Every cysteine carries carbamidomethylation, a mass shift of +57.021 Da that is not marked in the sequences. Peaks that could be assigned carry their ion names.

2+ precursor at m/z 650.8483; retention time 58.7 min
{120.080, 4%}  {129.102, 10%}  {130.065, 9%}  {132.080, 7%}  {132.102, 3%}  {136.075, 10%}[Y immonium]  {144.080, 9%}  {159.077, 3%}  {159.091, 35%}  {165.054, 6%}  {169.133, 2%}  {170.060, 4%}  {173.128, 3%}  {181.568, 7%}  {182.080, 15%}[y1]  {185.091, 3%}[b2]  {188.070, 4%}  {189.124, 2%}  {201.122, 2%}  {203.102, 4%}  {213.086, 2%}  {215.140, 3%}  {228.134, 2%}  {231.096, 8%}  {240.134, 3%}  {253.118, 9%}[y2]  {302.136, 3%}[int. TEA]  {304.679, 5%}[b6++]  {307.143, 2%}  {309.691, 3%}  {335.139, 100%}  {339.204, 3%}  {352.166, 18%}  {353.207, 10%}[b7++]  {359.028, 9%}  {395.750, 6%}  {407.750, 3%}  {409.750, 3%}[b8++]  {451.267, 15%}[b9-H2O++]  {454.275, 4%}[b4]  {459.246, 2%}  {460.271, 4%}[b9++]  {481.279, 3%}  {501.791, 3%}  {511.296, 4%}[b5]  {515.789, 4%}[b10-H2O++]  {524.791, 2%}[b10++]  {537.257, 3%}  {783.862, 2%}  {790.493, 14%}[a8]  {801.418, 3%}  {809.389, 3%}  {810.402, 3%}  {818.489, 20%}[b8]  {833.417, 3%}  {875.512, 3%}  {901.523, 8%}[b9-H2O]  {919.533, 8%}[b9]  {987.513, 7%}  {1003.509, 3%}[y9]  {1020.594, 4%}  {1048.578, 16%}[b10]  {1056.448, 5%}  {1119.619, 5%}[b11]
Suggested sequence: SPIRGPPITEAY (very high, 99%)
Modifications: none | Calculated monoisotopic mass: 1299.6823 Da | Bond coverage: 10 of 11 | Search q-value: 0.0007 | Organism: Homo sapiens

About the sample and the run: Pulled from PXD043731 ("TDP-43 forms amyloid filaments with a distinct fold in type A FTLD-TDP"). The biological material was derived from Homo sapiens. Protease for the digest: chymotrypsin. The spectra come from Orbitrap Eclipse, and fragmentation was by HCD.